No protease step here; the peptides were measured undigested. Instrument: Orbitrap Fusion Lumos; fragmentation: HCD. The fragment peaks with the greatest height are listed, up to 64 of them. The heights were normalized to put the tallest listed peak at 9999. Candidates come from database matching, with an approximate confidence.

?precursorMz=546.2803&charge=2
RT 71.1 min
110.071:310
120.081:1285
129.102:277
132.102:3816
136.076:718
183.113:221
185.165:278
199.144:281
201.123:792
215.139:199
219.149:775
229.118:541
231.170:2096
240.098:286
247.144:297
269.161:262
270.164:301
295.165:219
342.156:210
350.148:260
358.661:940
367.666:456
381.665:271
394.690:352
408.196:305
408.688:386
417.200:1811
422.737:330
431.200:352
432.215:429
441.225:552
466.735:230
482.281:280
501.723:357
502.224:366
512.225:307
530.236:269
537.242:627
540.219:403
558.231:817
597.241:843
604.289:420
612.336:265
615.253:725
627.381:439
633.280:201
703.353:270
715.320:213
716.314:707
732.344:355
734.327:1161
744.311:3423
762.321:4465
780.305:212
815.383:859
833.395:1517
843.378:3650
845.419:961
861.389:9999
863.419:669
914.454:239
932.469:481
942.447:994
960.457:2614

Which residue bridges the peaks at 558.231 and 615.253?
Between the peaks lies a gap of 57.022, matching glycine (G), for which the residue mass is 57.021.

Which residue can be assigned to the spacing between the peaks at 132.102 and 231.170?
Taking the difference yields 99.068, in agreement with valine (V), residue mass 99.068.

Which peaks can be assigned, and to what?
- Imm-H, 110.071
- Imm-F, 120.081
- y1, 132.102
- Imm-Y, 136.076
- internal-VV, 199.144
- internal-FV-CO, 219.149
- y2, 231.170
- b2-H2O, 240.098
- internal-FV, 247.144
- internal-HGF, 342.156
- b6++, 381.665
- b7++, 431.200
- internal-HGFV, 441.225
- a4, 530.236
- b4-H2O, 540.219
- b4, 558.231
- b5-H2O, 597.241
- b5, 615.253
- a6, 734.327
- b6-H2O, 744.311
- b6, 762.321
- a7, 833.395
- b7-H2O, 843.378
- b7, 861.389
- a8, 932.469
- b8-H2O, 942.447
- b8, 960.457

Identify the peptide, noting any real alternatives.
EQYHGFVVI
Est. probability: 0.99

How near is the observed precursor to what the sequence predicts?
The calculated m/z equals 546.2796; accordingly, the error equals +1.2 ppm.

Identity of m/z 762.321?
Peak m/z 762.321 -> b6: the first 6 residues (EQYHGF), charge 1+.

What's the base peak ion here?
It is b7 at m/z 861.389: the first 7 residues (EQYHGFV), charge 1+.

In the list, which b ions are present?
b4, b5, b6, b7 and b8.